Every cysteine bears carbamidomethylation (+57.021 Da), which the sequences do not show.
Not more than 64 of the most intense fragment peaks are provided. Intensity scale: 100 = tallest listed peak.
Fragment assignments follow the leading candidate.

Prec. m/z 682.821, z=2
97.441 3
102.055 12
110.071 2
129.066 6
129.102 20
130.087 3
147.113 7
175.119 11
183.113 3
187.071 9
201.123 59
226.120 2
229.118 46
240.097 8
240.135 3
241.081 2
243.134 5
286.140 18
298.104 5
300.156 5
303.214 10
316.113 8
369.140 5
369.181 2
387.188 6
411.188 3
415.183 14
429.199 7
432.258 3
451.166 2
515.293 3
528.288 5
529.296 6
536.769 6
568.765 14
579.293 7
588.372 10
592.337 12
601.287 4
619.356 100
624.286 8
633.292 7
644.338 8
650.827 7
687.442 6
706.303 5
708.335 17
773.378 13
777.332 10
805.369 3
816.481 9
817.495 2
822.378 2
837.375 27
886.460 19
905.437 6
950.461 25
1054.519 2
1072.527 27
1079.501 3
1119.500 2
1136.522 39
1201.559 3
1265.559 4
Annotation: 147.113 is y1 +K; 303.214 is y2 +R; 432.258 is y3 +E; 579.293 is y4 +M(+15.99); 708.335 is y5 +E; 837.375 is y6 +E; 950.461 is y7 +L; 1079.501 is y8 +E; 1136.522 is y9 +G; 568.765 is y9++; 1265.559 is y10 +E; 633.292 is y10++; 229.118 is b2 +VE; 286.140 is b3 +G; 415.183 is b4 +E; 129.102 is y1-H2O; 130.087 is y1-NH3; 515.293 is y4-CH4SO; 644.338 is y5-CH4SO; 773.378 is y6-CH4SO; 886.460 is y7-CH4SO; 1072.527 is y9-CH4SO; 1119.500 is y9-NH3; 536.769 is y9-CH4SO++; 601.287 is y10-CH4SO++; 624.286 is y10-H2O++; 201.123 is a2; 387.188 is a4; 650.827 is parent-CH4SO++; 187.071 is internal EG; 243.134 is internal EL; 298.104 is internal EGE-H2O; 300.156 is internal GEL; 316.113 is internal EGE; 429.199 is internal EGEL; 102.055 is imm E
Candidate: VEGELEEM(+15.99)ERK (99%)
Elemental formula: C55H93N15O23S
Calculated monoisotopic mass: 1363.6289 Da
Matched intensity: 67%
Cleavages seen: 10 of 10
Observed mass: 1363.627 Da
Order not shown by the fragments: none

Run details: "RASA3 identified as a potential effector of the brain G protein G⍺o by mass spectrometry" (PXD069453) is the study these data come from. The sample originates from Mus musculus. Recorded for this sample: material: whole brain lysate immunoprecipitate; treatment: control IgG IP; extract: gel plug in-gel tryptic digest. enzyme=trypsin. The instrument used was Q Exactive Plus.